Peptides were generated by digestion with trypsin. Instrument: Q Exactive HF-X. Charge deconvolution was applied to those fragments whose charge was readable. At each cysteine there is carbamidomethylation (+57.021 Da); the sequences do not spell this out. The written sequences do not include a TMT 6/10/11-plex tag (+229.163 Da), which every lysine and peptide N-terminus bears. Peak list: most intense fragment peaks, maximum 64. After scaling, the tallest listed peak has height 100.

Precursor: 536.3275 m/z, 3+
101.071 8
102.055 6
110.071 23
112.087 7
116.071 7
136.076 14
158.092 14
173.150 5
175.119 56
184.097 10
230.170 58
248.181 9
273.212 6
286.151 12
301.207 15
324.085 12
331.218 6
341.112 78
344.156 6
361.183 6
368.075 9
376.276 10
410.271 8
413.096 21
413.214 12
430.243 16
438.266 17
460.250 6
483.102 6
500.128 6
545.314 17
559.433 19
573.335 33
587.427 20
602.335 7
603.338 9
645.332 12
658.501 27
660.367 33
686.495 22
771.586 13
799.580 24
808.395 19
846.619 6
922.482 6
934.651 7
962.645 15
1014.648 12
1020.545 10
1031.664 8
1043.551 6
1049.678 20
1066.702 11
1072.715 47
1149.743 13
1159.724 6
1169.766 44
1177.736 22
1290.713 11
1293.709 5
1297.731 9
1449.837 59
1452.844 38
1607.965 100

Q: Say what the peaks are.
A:
* 175.119 = y1
* 430.243 = y4
* 645.332 = y6
* 808.395 = y7
* 1020.545 = y9
* 587.427 = b1
* 686.495 = b2
* 799.580 = b3
* 962.645 = b4
* 1049.678 = b5
* 1177.736 = b6
* 158.092 = y1-NH3
* 413.214 = y4-NH3
* 1031.664 = b5-H2O
* 1159.724 = b6-H2O
* 559.433 = a1
* 658.501 = a2
* 771.586 = a3
* 934.651 = a4
* 1149.743 = a6
* 101.071 = imm. Q
* 112.087 = imm. R-NH3
* 136.076 = imm. Y
* 230.170 = tag ion

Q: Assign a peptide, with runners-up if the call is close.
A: KVIYSQPSAR
Conf.: almost certain

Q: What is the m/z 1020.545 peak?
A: m/z 1020.545: y9, the last 9 residues (VIYSQPSAR), charge 1+.